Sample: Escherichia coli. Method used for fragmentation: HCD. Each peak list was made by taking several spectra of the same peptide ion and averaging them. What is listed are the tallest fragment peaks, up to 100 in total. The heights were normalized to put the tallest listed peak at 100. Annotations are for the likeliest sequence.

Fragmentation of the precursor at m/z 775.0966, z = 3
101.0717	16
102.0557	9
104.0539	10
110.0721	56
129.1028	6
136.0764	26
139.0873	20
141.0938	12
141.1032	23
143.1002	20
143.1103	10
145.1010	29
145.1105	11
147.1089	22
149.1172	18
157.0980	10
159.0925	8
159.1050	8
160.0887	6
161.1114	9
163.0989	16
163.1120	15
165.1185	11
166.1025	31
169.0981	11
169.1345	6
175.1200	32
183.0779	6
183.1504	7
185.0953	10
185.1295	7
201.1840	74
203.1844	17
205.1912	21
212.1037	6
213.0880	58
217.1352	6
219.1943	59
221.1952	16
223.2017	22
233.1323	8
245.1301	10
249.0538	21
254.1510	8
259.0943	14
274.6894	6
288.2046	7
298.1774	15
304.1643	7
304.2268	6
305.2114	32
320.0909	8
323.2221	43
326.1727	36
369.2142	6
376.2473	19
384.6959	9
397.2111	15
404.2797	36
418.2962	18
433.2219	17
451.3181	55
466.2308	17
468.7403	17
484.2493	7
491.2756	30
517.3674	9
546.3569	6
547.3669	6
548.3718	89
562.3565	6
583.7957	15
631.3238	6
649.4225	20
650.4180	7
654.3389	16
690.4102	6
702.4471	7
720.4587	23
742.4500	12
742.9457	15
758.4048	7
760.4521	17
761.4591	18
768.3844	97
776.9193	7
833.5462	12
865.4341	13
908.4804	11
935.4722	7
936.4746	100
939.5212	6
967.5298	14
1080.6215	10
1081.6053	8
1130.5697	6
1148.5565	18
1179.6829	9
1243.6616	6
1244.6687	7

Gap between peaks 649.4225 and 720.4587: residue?
The observed gap, 71.0362, agrees with the residue mass of alanine (A), 71.0371.

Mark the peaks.
y1 451.3181
y2 548.3718
y2++ 274.6894
y3 649.4225
y4 720.4587
y5 833.5462
b1 376.2473
b2 491.2756
b3 654.3389
b4 768.3844
b5 865.4341
b6 936.4746
b8 1148.5565
y4-H2O 702.4471
y15-NH3++ 908.4804
internal-PDL 326.1727
internal-APDL 397.2111
imm(Y) 136.0764
whole tag 305.2114
y3 isotope 650.4180

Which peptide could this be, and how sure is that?
[iTRAQ8plex]-ADYNPAPDLASALATPK[iTRAQ8plex] (99%)

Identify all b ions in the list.
b1, b2, b3, b4, b5, b6 and b8.

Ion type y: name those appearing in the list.
y1, y2, y3, y4 and y5.